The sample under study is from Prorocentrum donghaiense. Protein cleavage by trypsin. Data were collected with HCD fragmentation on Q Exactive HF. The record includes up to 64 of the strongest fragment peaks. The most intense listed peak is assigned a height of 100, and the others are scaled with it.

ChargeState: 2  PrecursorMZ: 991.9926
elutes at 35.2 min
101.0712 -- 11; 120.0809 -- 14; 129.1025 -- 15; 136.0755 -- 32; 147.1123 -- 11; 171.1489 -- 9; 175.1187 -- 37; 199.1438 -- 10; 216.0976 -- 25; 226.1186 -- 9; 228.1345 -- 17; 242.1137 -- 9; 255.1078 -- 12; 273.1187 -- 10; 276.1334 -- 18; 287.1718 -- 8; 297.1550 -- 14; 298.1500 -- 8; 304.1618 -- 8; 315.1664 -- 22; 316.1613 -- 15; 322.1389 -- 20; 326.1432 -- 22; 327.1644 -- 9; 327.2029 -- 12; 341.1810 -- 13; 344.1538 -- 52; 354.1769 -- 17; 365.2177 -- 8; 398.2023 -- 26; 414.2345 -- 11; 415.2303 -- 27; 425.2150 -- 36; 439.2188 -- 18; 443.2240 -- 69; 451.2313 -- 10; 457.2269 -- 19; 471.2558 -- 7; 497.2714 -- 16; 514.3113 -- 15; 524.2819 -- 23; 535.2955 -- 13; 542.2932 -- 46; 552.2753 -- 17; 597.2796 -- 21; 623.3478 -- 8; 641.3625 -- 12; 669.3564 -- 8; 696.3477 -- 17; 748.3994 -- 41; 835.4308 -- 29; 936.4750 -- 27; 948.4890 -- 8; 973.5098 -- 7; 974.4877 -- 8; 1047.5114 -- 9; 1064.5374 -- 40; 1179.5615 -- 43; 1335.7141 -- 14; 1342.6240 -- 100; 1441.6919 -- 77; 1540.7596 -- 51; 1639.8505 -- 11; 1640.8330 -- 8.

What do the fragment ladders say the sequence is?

The 2+ precursor ion, m/z 991.9926, has neutral mass 1981.971 Da.

In the y series, reading runs from the C-terminus and begins at water plus a proton (19.018):
y1 175.1187: +156.1009 = R
y2 304.1618: +129.0431 = E
y3 451.2313: +147.0695 = F
y4 552.2753: +101.0440 = T
y6 748.3994: +196.1241 = a mass that would fit P + V
y7 835.4308: +87.0314 = S
y8 936.4750: +101.0442 = T
y9 1064.5374: +128.0624 = Q
y10 1179.5615: +115.0241 = D
y11 1342.6240: +163.0625 = Y
y12 1441.6919: +99.0679 = V
y13 1540.7596: +99.0677 = V
How far from the last y ion to MH+? 442.22 = a gap (residues unknown)

b series read N-terminus first; origin at a proton (1.007):
b(n) 216.0976: +215.0903 = a mass that would fit N + T, or Q + S
b(n) 273.1187: +57.0211 = G
b(n) 344.1538: +71.0351 = A
b(n) 443.2240: +99.0702 = V
b(n) 542.2932: +99.0692 = V
b(n) 641.3625: +99.0693 = V
b(n) 1047.5114: +406.1489 = a gap (residues unknown)

Sequence with mass gaps: <gap 215.0903>GAVVVYDQTS<gap 196.1241>TFER.

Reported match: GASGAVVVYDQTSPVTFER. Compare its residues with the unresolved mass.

- GAS: calculated 215.091, observed 215.0903
- PV: calculated 196.121, observed 196.1241
The peptide's calculated mass is 1981.975 Da.

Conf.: secure, 99%
Fragment annotation: 175.12 = y1, 304.16 = y2, 451.23 = y3, 552.28 = y4, 748.40 = y6, 835.43 = y7, 936.48 = y8, 1064.54 = y9, 1179.56 = y10, 1342.62 = y11, 1441.69 = y12, 1540.76 = y13, 216.10 = b3, 273.12 = b4, 344.15 = b5, 443.22 = b6, 542.29 = b7, 641.36 = b8, 1047.51 = b11, 255.11 = b4-H2O, 326.14 = b5-H2O, 425.22 = b6-H2O, 524.28 = b7-H2O, 623.35 = b8-H2O, 101.07 = a2, 316.16 = a5, 415.23 = a6, 171.15 = int VV-CO, 199.14 = int VV, 228.13 = int GAV, 315.17 = int SGAV, 327.20 = int GAVV, 120.08 = imm(F), 136.08 = imm(Y)